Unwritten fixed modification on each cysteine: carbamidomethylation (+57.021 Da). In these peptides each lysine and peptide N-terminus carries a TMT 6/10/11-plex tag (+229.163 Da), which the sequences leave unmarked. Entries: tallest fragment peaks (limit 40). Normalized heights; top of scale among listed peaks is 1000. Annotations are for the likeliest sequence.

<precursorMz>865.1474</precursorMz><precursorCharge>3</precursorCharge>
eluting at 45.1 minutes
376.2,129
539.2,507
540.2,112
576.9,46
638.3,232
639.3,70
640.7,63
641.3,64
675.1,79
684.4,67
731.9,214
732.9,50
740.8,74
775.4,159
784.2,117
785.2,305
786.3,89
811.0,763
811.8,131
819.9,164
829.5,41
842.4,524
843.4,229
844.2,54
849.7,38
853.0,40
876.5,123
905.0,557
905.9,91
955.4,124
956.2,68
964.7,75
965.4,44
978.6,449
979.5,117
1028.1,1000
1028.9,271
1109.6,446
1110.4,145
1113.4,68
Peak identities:
| m/z | ion |
|---|---|
| 376.2 | y1 +K |
| 539.2 | y2 +Y |
| 638.3 | y3 +V |
| 785.2 | y4 +F |
| 842.4 | y5 +G |
| 955.4 | y6 +L |
| 1113.4 | y8 +SA |
| 576.9 | b8++ |
| 640.7 | b9++ +Q |
| 684.4 | b10++ +S |
| 740.8 | b11++ +L |
| 784.2 | b12++ +S |
| 819.9 | b13++ +A |
| 876.5 | b14++ +L |
| 905.0 | b15++ +G |
| 978.6 | b16++ +F |
| 1028.1 | b17++ +V |
| 1109.6 | b18++ +Y |
| 675.1 | b10-H2O++ |
| 731.9 | b11-H2O++ |
| 775.4 | b12-H2O++ |
| 811.0 | b13-H2O++ |
| 540.2 | y2 isotope |
| 639.3 | y3 isotope |
| 786.3 | y4 isotope |
| 843.4 | y5 isotope |
| 956.2 | y6 isotope |
Peptide candidates:
1) LCHNALDVQSLSALGFVYK	99%
Modifications: only the fixed ones
Elemental formula: C112[13C]8H191N27[15N]2O32S
Calculated monoisotopic mass: 2592.4140 Da
Error: +2.5 ppm
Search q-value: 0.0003
Species: Homo sapiens
Order not shown by the fragments: L1-V8

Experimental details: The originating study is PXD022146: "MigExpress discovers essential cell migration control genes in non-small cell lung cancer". Species: Homo sapiens. Protease: trypsin. How were the spectra acquired? On Orbitrap Fusion Lumos, using CID. Fragment m/z values are accurate only to about 0.5.